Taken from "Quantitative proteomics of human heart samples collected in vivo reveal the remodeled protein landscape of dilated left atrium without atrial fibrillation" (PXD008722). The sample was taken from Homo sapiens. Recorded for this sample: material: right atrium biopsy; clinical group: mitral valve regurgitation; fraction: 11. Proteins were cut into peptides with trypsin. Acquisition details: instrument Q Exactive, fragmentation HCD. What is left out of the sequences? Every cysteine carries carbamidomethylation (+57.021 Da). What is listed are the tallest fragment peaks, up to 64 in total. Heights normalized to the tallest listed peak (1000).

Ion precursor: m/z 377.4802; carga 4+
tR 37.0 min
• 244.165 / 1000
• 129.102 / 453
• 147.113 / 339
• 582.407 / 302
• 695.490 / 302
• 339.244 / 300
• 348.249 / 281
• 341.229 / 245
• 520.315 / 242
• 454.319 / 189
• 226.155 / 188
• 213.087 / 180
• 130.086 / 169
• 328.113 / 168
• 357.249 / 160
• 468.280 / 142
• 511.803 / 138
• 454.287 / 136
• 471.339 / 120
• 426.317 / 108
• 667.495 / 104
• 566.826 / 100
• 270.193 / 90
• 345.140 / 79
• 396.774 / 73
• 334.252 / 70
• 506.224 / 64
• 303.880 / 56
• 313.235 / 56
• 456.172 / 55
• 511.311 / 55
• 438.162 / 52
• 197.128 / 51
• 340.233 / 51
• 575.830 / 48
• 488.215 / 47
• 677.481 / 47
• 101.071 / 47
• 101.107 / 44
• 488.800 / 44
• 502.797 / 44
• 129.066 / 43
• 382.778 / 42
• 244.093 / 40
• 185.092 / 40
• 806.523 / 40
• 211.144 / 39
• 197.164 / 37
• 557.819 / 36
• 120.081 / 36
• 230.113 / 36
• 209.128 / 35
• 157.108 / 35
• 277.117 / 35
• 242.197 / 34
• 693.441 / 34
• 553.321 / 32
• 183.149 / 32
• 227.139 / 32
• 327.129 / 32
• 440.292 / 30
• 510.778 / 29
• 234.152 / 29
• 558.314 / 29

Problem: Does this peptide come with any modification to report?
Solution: No modification to report.

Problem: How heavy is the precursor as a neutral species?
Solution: A neutral mass of 1505.892 Da follows from (m/z − 1.00728) × 4.

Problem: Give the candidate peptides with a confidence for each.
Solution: RLAIKLPDDQIPK
Estimated confidence: very high, 99%
Runners-up: none in contention

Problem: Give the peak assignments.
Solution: 147.113: y1, 244.165: y2, 357.249: y3, 270.193: b2, 341.229: b3, 582.407: b5, 695.490: b6, 348.249: b6(2+), 396.774: b7(2+), 454.287: b8(2+), 511.803: b9(2+), 575.830: b10(2+), 129.102: y1-18, 130.086: y1-17, 226.155: y2-18, 227.139: y2-17, 468.280: y4-17, 677.481: b6-18, 339.244: b6-18(2+), 502.797: b9-18(2+), 566.826: b10-18(2+), 242.197: a2, 313.235: a3, 667.495: a6, 183.149: internal LP-28, 185.092: internal PD-28, 211.144: internal LP, 213.087: internal PD, 244.093: internal DQ, 328.113: internal PDD, 456.172: internal PDDQ, 101.071: immonium Q, 101.107: immonium K

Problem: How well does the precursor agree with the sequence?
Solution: The expected m/z is 377.4805, making the error -0.8 ppm.

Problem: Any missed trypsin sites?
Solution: The chain stayed uncut after R1 and K5, which makes 2.

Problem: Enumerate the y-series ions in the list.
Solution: y1, y2 and y3.